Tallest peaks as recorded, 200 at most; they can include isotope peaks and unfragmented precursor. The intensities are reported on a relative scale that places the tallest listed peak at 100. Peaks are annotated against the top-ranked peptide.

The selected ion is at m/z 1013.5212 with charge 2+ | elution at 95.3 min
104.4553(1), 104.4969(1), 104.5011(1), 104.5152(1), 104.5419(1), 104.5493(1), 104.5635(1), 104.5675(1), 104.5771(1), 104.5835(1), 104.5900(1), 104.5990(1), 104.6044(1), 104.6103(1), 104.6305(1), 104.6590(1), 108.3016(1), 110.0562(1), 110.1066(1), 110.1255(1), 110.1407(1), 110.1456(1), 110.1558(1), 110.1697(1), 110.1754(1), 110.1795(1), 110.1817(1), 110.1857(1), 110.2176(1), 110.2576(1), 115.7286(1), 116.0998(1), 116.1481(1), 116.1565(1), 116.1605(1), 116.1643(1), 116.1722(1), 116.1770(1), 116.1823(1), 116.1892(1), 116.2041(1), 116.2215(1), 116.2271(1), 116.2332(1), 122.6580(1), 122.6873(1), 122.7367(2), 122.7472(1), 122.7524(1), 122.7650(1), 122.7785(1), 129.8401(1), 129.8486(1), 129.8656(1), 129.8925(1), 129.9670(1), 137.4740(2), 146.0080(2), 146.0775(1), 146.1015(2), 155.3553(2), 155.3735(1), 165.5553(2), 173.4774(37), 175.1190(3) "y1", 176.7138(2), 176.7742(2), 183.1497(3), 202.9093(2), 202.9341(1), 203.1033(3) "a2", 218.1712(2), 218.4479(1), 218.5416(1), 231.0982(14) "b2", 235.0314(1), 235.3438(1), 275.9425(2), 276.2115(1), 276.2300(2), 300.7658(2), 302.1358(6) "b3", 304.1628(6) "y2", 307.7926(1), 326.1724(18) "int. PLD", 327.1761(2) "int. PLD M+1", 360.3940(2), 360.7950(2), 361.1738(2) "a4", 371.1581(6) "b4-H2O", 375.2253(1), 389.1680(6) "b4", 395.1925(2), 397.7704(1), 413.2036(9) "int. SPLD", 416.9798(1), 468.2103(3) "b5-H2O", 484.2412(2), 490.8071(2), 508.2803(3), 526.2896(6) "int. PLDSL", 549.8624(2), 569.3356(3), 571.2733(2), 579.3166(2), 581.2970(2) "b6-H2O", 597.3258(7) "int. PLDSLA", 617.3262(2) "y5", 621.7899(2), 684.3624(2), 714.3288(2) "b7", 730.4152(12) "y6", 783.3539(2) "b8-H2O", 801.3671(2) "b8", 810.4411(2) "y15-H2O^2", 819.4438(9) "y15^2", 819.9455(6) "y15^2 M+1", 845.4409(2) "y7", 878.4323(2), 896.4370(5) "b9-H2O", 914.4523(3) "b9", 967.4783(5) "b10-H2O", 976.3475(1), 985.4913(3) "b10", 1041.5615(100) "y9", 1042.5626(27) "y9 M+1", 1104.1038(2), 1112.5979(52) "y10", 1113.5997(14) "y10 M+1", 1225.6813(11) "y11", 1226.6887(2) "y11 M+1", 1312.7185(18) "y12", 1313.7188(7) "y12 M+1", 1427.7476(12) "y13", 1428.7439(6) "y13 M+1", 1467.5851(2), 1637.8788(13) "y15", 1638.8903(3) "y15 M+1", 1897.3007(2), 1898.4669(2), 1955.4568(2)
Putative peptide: TEASPLDSLAPVDLALEER [0.99]
Mods: none
Molecular formula: C87H144N22O33
Monoisotopic mass: 2025.0266 Da
Matched intensity: 71%
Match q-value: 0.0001
From protein: Pyruvate carboxylase (DVU_1834, Q72B06)
Organism: Nitratidesulfovibrio vulgaris
Order taken from the database: T1-E2, P5-L6, P11-V12, A15-E17

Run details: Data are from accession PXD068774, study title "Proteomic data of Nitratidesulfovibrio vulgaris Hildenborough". In terms of species, the sample is from Nitratidesulfovibrio vulgaris str. Hildenborough. Sample details: strain: Hildenborough DSM 644; material: whole cell pellet; treatment: no sulfamethoxazole; dose: 0 µM; medium: hydrogen, acetate, sulfate; time: day 31, late stationary phase; extract: tryptic digest of crude extract. Digested with trypsin. Acquisition details: instrument Orbitrap Fusion, fragmentation HCD.